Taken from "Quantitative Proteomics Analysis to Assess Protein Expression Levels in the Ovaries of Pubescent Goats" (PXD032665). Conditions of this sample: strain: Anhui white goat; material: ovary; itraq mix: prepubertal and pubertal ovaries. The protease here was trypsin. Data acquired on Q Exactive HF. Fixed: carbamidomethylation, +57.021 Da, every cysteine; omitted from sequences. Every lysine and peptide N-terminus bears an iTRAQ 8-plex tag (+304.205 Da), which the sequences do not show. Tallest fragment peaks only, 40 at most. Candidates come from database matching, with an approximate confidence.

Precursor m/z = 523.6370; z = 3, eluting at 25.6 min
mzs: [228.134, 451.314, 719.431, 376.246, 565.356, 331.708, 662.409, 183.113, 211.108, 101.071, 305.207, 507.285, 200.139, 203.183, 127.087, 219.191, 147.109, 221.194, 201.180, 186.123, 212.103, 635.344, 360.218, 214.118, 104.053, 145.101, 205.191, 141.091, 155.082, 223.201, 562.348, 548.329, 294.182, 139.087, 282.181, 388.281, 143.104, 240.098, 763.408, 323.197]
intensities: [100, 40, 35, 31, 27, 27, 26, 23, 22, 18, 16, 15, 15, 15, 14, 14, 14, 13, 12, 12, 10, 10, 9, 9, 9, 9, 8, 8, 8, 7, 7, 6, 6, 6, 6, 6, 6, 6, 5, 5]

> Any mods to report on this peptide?
None to report.

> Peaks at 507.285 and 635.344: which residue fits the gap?
With a residue mass of 128.059, glutamine (Q) matches the gap of 128.059.

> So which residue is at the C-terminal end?
Lysine [K].

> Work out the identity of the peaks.
y1 451.314
b1 376.246
imm Q 101.071
tag ion 305.207
b2 507.285
b3 635.344
imm M 104.053
y2-NH3 562.348

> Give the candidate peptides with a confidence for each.
AMQQQVQK
Confidence: 0.98
Other contenders: none found

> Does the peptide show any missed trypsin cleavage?
No site was missed.